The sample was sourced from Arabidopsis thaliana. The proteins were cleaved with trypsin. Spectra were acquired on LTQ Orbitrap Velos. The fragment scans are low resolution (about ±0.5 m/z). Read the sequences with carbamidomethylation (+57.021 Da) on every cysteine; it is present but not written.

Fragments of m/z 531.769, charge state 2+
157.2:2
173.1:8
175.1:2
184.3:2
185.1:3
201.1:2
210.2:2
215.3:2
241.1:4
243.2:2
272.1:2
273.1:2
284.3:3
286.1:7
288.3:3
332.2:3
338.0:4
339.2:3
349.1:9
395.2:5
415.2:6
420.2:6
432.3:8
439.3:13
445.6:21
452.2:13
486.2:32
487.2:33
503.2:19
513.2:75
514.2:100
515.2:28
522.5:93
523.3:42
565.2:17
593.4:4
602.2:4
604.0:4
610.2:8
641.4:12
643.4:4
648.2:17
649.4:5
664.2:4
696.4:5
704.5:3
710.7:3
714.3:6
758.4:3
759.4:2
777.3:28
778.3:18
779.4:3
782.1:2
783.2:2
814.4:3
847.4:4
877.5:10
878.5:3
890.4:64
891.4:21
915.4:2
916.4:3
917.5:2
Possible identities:
1) TALEDLASDK, probability 0.99
PTMs: none | Calculated mass: 1061.5241 Da | Matched intensity: 39% | Stretches of unproven order: T1-A2, D5-L6, S8-D9
Peak assignments: 173.1 = b2, 286.1 = b3, 349.1 = y3, 415.2 = b4, 420.2 = y4, 445.6 = y8++, 522.5 = parent-H2O++, 643.4 = b6, 648.2 = y6, 696.4 = b7-H2O, 714.3 = b7, 777.3 = y7, 778.3 = y7 isotope, 890.4 = y8, 891.4 = y8 isotope, 916.4 = b9, 917.5 = b9 isotope